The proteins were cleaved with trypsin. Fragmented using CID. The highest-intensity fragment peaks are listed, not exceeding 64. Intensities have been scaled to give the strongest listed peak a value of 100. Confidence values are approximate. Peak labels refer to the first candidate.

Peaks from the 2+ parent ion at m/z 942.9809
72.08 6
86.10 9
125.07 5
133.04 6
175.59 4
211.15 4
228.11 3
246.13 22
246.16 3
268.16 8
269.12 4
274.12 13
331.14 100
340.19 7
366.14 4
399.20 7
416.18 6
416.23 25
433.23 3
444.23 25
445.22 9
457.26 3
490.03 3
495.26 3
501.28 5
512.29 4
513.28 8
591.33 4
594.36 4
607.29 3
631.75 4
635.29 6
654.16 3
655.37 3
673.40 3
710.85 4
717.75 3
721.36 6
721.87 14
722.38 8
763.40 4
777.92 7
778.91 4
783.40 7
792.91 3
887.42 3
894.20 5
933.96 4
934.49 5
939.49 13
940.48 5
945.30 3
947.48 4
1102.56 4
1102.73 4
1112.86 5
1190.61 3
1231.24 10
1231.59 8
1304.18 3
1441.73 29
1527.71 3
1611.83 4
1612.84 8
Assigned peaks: 246.16 (y2); 939.49 (y9); 1102.56 (y10); 1231.59 (y11); 1441.73 (y13); 721.36 (y13^2+); 777.92 (y14^2+); 1611.83 (y15); 274.12 (b2); 331.14 (b3); 444.23 (b4); 783.40 (b7); 607.29 (y11-18^2+); 133.04 (a1); 246.13 (a2); 416.23 (a4); 933.96 (p-18^2+); 268.16 (int(GLP)); 340.19 (int(PLE)); 86.10 (imm(L/I))
Best candidate: C[Carbamidomethyl]LGLPLEYGSYTTALAR - fairly confident
Elemental formula: C84H133N21O26S | Calculated monoisotopic mass: 1883.9451 Da | Precursor error: +1.1 ppm | Explained intensity: 59% | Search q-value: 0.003 | Measured neutral mass: 1883.947 Da | Specificity: one end was not made by the enzyme | Stretches of unproven order: C1-L2, P5-L6, G9-L15, A16-R17